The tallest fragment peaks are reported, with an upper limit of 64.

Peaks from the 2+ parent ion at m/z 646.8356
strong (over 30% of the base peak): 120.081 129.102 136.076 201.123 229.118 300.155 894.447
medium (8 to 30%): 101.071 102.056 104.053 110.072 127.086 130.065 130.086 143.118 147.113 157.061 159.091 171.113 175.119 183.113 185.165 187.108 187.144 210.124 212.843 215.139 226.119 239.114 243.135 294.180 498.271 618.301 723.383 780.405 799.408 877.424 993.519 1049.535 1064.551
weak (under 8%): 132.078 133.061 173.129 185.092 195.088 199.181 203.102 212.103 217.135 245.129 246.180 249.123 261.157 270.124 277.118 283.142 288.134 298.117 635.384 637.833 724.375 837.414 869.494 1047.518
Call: DIAVNGPQGFFK [0.99]
Modified residues: none; Elemental formula: C60H89N15O17; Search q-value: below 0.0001; Measured neutral mass: 1291.657 Da; Order not fixed by the main ion series: D1-I2, P7-Q8, G9-F10
Fragment matches: imm. Q = 101.071; imm. F = 120.081; y_1-H2O = 129.102; y_1-NH3 = 130.086; int. AV-CO = 143.118; y_1 = 147.113; int. AV = 171.113; a_2 = 201.123; int. PQ = 226.119; b_2 = 229.118; int. GPQ = 283.142; y_2 = 294.180; b_3 = 300.155; y_4 = 498.271; precursor-H2O²⁺ = 637.833; y_6 = 723.383; y_7 = 780.405; y_8-NH3 = 877.424; y_8 = 894.447; y_9 = 993.519; y_10-NH3 = 1047.518; y_10 = 1064.551

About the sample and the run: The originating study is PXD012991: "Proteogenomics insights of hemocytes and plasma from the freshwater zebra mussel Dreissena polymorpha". Species of origin: Dreissena polymorpha. The proteins were cleaved with trypsin. Spectrometer: Q Exactive.